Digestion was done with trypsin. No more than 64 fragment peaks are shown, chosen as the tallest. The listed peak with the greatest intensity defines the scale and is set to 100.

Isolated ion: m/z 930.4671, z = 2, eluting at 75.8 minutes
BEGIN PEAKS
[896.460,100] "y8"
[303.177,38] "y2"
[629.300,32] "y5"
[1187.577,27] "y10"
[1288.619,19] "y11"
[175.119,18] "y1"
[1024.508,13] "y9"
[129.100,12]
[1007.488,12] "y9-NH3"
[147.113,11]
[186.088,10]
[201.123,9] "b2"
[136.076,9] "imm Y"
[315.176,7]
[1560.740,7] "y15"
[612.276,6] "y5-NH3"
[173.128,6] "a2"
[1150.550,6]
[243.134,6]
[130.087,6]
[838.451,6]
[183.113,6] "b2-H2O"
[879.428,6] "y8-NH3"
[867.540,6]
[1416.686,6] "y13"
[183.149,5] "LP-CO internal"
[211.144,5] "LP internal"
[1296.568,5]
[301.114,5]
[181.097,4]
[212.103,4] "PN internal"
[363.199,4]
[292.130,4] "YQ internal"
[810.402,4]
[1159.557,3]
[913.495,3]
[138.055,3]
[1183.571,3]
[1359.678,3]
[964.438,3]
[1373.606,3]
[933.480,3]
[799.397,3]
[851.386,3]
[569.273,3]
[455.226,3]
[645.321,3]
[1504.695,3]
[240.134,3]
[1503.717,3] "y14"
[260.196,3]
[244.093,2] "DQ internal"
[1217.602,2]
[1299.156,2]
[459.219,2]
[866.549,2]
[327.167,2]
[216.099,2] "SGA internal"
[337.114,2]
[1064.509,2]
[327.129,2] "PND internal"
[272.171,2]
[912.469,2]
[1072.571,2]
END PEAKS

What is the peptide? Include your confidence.
VTVGSGATYQPGLPNDQR
Match confidence: 99%
Other candidates: nothing close

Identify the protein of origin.
Septin-7.1 (S5YE26), residues 201 to 218 (shared; other genes: 2).

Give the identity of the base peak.
m/z 896.460 is y8: the last 8 residues (PGLPNDQR), charge 1+.

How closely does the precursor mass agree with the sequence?
The mass error is +1.2 ppm, as the calculated m/z is 930.4659.